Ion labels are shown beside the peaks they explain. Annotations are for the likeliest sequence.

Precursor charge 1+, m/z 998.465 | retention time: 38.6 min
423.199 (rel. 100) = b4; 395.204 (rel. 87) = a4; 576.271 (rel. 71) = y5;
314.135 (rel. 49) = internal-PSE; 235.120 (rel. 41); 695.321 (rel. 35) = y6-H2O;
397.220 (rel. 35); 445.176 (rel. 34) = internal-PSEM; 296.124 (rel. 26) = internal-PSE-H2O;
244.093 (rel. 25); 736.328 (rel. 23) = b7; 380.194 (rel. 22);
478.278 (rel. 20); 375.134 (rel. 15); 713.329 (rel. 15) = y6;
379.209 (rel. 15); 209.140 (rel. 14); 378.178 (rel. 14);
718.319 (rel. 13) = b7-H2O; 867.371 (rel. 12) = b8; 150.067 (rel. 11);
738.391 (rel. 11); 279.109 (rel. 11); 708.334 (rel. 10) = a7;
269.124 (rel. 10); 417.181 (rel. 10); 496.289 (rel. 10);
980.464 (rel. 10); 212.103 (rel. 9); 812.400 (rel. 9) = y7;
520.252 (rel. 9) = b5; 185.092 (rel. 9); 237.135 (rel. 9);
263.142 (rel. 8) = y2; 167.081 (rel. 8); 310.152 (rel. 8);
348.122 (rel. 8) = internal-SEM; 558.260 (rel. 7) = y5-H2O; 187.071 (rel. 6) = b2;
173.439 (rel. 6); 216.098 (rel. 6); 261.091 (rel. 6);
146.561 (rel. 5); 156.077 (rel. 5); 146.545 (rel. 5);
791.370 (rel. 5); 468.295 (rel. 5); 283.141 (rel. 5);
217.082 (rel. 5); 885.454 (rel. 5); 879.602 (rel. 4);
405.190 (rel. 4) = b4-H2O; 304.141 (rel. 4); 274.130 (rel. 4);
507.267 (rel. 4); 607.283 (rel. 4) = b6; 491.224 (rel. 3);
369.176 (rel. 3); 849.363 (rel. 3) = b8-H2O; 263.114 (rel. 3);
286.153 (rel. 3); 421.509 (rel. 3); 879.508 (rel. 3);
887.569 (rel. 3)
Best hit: GEVHPSEMI
Estimated confidence: 99%
Mods: none
Elemental formula: C42H67N11O15S
Calculated monoisotopic mass: 997.4539 Da
Intensity explained: 57%
Bond coverage: 7 of 8
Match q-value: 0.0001
Observed mass: 997.458 Da
Stretches of unproven order: G1-E2

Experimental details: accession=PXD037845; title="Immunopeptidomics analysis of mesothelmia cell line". This sample is of Homo sapiens origin. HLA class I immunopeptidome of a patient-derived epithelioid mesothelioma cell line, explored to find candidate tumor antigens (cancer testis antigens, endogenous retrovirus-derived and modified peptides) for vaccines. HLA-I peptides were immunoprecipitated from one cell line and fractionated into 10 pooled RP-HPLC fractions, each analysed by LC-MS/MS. Take into account that no protease digestion was applied to these peptides. Acquisition was done on Orbitrap Fusion.